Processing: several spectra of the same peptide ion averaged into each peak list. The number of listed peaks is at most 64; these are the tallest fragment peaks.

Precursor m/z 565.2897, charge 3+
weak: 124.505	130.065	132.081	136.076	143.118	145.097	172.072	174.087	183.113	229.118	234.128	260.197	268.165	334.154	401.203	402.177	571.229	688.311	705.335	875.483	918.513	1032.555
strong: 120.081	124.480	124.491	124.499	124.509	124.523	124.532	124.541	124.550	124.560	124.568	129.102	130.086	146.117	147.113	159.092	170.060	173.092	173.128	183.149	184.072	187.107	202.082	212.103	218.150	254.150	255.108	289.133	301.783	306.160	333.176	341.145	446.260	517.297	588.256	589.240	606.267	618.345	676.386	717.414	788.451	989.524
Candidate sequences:
#1 WFGNTVNSAVTAIDAK, probability 99%
Mods: none
Theoretical neutral mass: 1692.8471 Da
Matched intensity: 53%
Bonds covered: 12 of 15
Order taken from the database: W1-F2, G3-T5
Fragment assignments: [(120.081, "imm F"), (129.102, "y1-H2O"), (130.086, "y1-NH3"), (145.097, "internal TA-CO"), (147.113, "y1"), (159.092, "imm W"), (172.072, "internal GN"), (173.092, "internal TA"), (174.087, "internal NS-CO"), (184.072, "internal NS-H2O"), (202.082, "internal NS"), (218.150, "y2"), (229.118, "internal ID"), (306.160, "a2"), (333.176, "y3"), (334.154, "b2"), (401.203, "internal TAID"), (446.260, "y4"), (517.297, "y5"), (588.256, "b5-H2O"), (589.240, "b5-NH3"), (606.267, "b5"), (618.345, "y6"), (688.311, "b6-NH3"), (705.335, "b6"), (717.414, "y7"), (788.451, "y8"), (875.483, "y9"), (989.524, "y10")]

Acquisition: The sample was obtained from Escherichia coli. MS2 fragmentation method: HCD.